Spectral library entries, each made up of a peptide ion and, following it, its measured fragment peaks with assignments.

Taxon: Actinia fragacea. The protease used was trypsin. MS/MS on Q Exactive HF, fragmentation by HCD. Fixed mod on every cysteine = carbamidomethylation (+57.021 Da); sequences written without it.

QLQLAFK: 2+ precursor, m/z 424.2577
  101.0716|365 (a1)
  101.1079|27 (immonium K)
  110.0717|86
  120.0813|999 (immonium F)
  129.0663|97
  129.1026|500 (y1-H2O)
  130.0866|323 (y1-NH3)
  136.0760|34
  141.0662|59
  147.1131|655 (y1)
  175.1194|34
  185.1290|43 (internal LA)
  191.1183|122 (internal AF-CO)
  196.1449|236
  197.1289|728
  199.1808|102
  201.1235|50
  211.0682|40
  211.1035|26
  214.1555|215 (a2)
  217.1341|33
  219.1134|56 (internal AF)
  224.1398|168 (b2-H2O)
  225.1238|183 (b2-NH3)
  242.1141|28
  242.1503|149 (b2)
  245.1289|34
  276.1711|86 (y2-H2O)
  294.1817|547 (y2)
  294.2007|29
  294.6795|84
  310.1150|93
  313.1873|90 (internal QLA)
  316.6746|37
  352.1983|195 (b3-H2O)
  353.1578|48
  353.1817|483 (b3-NH3)
  363.1653|29
  365.2187|424 (y3)
  381.1530|68
  391.2351|98
  415.2507|541 (prec-H2O^2)
  421.2446|49
  437.2888|28
  460.2545|28 (internal QLAF)
  465.2825|220 (b4-H2O)
  466.2383|30
  478.2682|27
  478.3027|270 (y4)
  494.2350|40
  500.2254|61
  528.2190|63
  535.2889|26
  536.3196|301 (b5-H2O)
  588.3491|59
  589.3341|313 (y5-NH3)
  606.3613|182 (y5)
  621.3346|63
  622.3553|86
  632.3401|197
  655.3931|40
  683.3876|70 (b6-H2O)
  719.4434|72 (y6)
  735.4368|28
Reliability: 99%

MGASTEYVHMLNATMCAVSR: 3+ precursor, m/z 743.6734
  101.0716|98
  102.0558|94 (immonium E)
  104.0535|999 (immonium M)
  110.0718|212 (immonium H)
  120.0812|324
  129.1025|231
  130.0868|69
  136.0760|305 (immonium Y)
  143.1184|127 (internal AV-CO)
  147.1129|159
  157.1340|370
  159.0766|74 (internal AS)
  159.0921|212
  161.0749|155 (a2)
  171.1131|179 (internal AV)
  175.1194|229 (y1)
  185.1289|492
  186.1242|71
  189.0696|792 (b2)
  203.1218|124
  207.1129|75
  228.1349|75 (internal LN)
  229.1559|69
  231.1173|71
  235.1083|108
  242.1509|96
  258.1093|96
  260.1069|324 (b3)
  262.1522|73 (y2)
  271.1488|75
  316.1694|142
  318.1298|70 (internal STE)
  371.1941|76
  383.2293|224
  432.2569|119 (y4)
  531.7920|83
  553.2623|106 (y10-NH3^2)
  592.2862|221 (y5)
  673.3677|125
  695.8237|207 (y12^2)
  723.3254|230 (y6)
  745.3554|72 (y13^2)
  824.3734|239 (y7)
  826.3775|89
  895.4099|191 (y8)
  941.4011|103
  942.4258|99
  976.4307|71 (b9)
  985.4474|87 (y17^2)
  985.9518|171 (y17^2 iso1)
  988.9793|74
  998.5750|134
  1009.4540|446 (y9)
  1020.9633|88 (y18^2)
  1041.4731|106
  1049.4814|207 (y19^2)
  1049.9801|319 (y19^2 iso1)
  1062.5792|210
  1072.4425|270
  1077.5216|91
  1122.5410|369 (y10)
  1171.5068|91
  1253.5813|245 (y11)
  1390.6448|267 (y12)
Reliability: 99%